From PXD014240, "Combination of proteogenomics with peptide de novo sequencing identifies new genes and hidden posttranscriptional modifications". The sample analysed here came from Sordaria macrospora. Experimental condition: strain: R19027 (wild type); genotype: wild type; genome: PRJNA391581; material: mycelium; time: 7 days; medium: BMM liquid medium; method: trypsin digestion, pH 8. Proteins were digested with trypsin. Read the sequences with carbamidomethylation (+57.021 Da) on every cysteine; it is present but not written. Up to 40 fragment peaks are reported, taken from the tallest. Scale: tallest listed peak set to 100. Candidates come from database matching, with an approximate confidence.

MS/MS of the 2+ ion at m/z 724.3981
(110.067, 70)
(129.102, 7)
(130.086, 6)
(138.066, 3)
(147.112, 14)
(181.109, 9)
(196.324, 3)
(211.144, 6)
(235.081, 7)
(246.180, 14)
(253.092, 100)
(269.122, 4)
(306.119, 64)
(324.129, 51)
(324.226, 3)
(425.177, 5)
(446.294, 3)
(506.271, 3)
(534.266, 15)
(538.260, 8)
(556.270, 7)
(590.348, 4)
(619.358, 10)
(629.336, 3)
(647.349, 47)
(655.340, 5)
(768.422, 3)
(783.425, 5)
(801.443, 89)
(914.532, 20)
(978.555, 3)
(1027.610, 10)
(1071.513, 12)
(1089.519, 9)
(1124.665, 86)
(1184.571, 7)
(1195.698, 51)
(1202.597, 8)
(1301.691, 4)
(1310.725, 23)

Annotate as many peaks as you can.
ion	m/z
y_1-H2O	129.102
y_1-NH3	130.086
y_1	147.112
internal-PL	211.144
b_2-H2O	235.081
y_2	246.180
b_2	253.092
internal-PNG	269.122
b_3-H2O	306.119
b_3	324.129
internal-PLL	324.226
y_4	446.294
a_5	506.271
b_5	534.266
internal-PNGSSI	556.270
y_6	590.348
a_6	619.358
b_6-H2O	629.336
b_6	647.349
y_8-H2O	783.425
y_8	801.443
y_9	914.532
y_10	1027.610
b_11-H2O	1071.513
b_11	1089.519
y_11	1124.665
y_12	1195.698
b_13	1301.691
y_13	1310.725

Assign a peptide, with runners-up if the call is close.
HDAPLLPNGSSIVK
Probability: 99%
Could also be: none

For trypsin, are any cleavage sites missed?
Missed cleavages: none.

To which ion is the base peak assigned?
The ion b_2 gives the peak at m/z 253.092; it corresponds to the first 2 residues (HD), charge 1+.

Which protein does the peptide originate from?
Uncharacterized protein (SMACR_00141, A0A8S8ZJ23), residues 141 to 154.